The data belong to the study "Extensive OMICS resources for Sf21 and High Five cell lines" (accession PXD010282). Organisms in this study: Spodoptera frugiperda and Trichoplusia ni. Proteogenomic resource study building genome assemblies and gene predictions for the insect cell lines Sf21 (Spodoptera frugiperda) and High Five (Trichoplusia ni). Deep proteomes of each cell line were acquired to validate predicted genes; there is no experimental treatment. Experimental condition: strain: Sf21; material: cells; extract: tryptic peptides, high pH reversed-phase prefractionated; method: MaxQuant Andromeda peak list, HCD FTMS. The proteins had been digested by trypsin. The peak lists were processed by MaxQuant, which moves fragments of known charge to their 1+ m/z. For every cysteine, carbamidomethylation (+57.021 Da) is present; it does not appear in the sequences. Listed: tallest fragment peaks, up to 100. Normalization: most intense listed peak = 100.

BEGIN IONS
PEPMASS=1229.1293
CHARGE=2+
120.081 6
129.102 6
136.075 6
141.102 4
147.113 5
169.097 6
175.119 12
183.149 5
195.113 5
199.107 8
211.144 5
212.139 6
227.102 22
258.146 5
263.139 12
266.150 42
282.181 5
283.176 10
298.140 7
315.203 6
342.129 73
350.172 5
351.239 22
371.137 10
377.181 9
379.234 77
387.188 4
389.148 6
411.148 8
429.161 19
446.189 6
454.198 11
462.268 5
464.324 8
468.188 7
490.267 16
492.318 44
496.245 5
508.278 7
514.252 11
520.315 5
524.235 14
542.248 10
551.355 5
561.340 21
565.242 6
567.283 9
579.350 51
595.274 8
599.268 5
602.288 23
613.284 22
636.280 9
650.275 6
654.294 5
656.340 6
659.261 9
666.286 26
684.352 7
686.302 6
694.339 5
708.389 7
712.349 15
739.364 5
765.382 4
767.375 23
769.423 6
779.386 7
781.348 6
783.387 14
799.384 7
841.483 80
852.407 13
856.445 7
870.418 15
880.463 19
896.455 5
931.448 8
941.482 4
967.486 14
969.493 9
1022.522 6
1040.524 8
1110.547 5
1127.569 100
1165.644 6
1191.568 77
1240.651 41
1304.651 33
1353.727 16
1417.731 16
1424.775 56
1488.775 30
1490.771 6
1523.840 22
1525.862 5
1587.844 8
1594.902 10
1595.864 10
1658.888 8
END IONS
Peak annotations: y1 +R at 175.12, y4 +EM[+15.9949]N at 565.24, y5 +T at 666.29, y10 at 1191.57, y11 +L at 1304.65, y12 +I at 1417.73, y13 +A at 1488.78, y14 +V at 1587.84, y15 +A at 1658.89, b3 +SGL at 258.15, b6 +PED at 599.27, b7 +S at 686.30, b8 +L at 799.38, b9 +A at 870.42, b10 +V at 969.49, b11 +A at 1040.52, y5-CH4SO at 602.29, y8-CH4SO at 931.45, y10-CH4SO at 1127.57, y11-CH4SO at 1240.65, y13-CH4SO at 1424.78, y14-CH4SO at 1523.84, b9-H2O at 852.41, b11-H2O at 1022.52
Likeliest peptide: SGLPEDSLAVAILPVTLDTEM[+15.9949]NR, high
Modified residues: oxidation on M21 | Monoisotopic mass: 2456.2469 Da | Precursor mass error: -1.1 ppm | Cleavages seen: 12 of 22 | Order not shown by the fragments: S1-L3, P4-D6, P14-D18, E20-N22